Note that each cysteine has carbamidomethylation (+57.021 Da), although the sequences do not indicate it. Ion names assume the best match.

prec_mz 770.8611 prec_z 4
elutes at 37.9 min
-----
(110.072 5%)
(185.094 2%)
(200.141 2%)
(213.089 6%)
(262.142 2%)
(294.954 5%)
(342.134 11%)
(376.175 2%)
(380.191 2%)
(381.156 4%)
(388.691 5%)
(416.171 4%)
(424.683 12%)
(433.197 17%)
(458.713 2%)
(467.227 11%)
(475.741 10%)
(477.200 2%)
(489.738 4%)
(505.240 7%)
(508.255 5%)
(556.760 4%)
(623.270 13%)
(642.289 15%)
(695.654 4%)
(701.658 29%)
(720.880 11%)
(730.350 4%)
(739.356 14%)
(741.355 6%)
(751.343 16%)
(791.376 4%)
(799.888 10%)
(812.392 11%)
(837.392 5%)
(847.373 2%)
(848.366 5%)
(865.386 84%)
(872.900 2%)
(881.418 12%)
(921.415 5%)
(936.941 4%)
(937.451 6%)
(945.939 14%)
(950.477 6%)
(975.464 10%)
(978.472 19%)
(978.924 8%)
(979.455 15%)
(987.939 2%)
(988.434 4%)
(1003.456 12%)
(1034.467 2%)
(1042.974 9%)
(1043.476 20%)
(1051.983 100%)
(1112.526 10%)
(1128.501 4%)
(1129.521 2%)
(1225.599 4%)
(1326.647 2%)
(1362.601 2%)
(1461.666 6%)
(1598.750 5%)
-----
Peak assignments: 110.072 [imm(H)], 185.094 [int(PD-CO)], 213.089 [int(PD)], 262.142 [y2], 342.134 [int(PDE)], 376.175 [b7(2+)], 380.191 [b3], 381.156 [int(HNE)], 424.683 [b8-NH3(2+)], 433.197 [b8(2+)], 489.738 [b9(2+)], 508.255 [b5], 556.760 [y9(2+)], 642.289 [y5], 701.658 [y18(3+)], 739.356 [y19(3+)], 741.355 [y6], 751.343 [b7], 791.376 [y14-NH3(2+)], 799.888 [y14(2+)], 812.392 [y7], 837.392 [a8], 847.373 [b8-H2O], 848.366 [b8-NH3], 865.386 [b8], 872.900 [y15-NH3(2+)], 881.418 [y15(2+)], 936.941 [y16-H2O(2+)], 937.451 [y16-H2O(2+) iso1], 945.939 [y16(2+)], 950.477 [a9], 975.464 [y8], 978.472 [b9], 1003.456 [y17(2+)], 1042.974 [y18-H2O(2+)], 1043.476 [y18-NH3(2+)], 1051.983 [y18(2+)], 1112.526 [y9], 1225.599 [y10], 1326.647 [y11], 1598.750 [y14]
Ranking:
1. LEHGADQNIPDEYGNTTLHYAVHNEDK, 99%
Mods: none | Chemical formula: C132H194N38O48 | Calculated monoisotopic mass: 3079.3908 Da | Precursor error: +8.0 ppm | Species: Homo sapiens | Neutral mass: 3079.415 Da | Order not fixed by the main ion series: L1-H3, G4-A5, D6-Q7, G14-T16, H23-E25, D26-K27

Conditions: Species sampled: Homo sapiens. Peptide fragmentation: HCD.